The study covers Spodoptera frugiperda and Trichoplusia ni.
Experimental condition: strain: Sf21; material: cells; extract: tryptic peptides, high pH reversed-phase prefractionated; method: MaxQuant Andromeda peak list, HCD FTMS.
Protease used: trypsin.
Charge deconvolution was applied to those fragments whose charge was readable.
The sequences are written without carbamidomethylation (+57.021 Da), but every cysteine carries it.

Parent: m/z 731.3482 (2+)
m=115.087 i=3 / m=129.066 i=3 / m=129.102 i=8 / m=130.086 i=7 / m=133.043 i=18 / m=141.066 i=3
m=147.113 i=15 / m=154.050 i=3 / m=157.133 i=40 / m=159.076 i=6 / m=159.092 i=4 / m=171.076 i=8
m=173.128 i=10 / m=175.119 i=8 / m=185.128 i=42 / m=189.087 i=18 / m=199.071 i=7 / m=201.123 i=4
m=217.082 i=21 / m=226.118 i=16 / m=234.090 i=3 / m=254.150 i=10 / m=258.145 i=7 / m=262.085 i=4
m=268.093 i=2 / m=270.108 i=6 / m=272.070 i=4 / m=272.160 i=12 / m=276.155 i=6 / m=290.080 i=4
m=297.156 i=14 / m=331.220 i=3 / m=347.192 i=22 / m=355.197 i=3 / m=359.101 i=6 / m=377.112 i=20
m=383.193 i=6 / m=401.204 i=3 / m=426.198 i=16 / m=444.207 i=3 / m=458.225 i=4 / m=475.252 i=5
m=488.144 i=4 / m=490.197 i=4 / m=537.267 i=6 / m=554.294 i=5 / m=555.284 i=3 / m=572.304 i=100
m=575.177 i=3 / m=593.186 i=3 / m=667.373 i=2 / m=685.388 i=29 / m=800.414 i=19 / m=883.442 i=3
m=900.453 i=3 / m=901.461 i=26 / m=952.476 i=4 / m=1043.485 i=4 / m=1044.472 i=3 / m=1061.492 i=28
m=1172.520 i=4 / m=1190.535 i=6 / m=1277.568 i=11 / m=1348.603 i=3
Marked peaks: 129.10 is y1-H2O, 130.09 is y1-NH3, 133.04 is imm. C(cam), 141.07 is internal AS-H2O, 147.11 is y1, 157.13 is a2, 159.08 is internal AS, 185.13 is b2, 189.09 is internal SE-CO, 199.07 is internal SE-H2O, 217.08 is internal SE, 226.12 is internal PQ, 234.09 is internal CT-CO, 254.15 is b3-H2O, 258.15 is y2-H2O, 262.09 is internal CT, 272.07 is internal EC-H2O, 272.16 is b3, 276.16 is y2, 290.08 is internal EC, 297.16 is internal PQA, 347.19 is y3, 359.10 is internal SEC-H2O, 377.11 is internal SEC, 383.19 is b4-H2O, 401.20 is b4, 426.20 is internal PQAE, 458.23 is y4-NH3, 475.25 is y4, 490.20 is internal CTDL, 554.29 is y5-H2O, 572.30 is y5, 667.37 is y6-H2O, 685.39 is y6, 800.41 is y7, 901.46 is y8, 1043.49 is y9-H2O, 1044.47 is y9-NH3, 1061.49 is y9, 1172.52 is y10-H2O, 1190.54 is y10, 1277.57 is y11, 1348.60 is y12
Rank 1: LASECTDLPQAEK
P(correct): 99%
Modifications: only the fixed ones | Monoisotopic mass: 1460.6817 Da | Intensity explained: 87% | Bond coverage: 12 of 12 | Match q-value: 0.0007 | Specificity: one end was not made by the enzyme | Order not shown by the fragments: none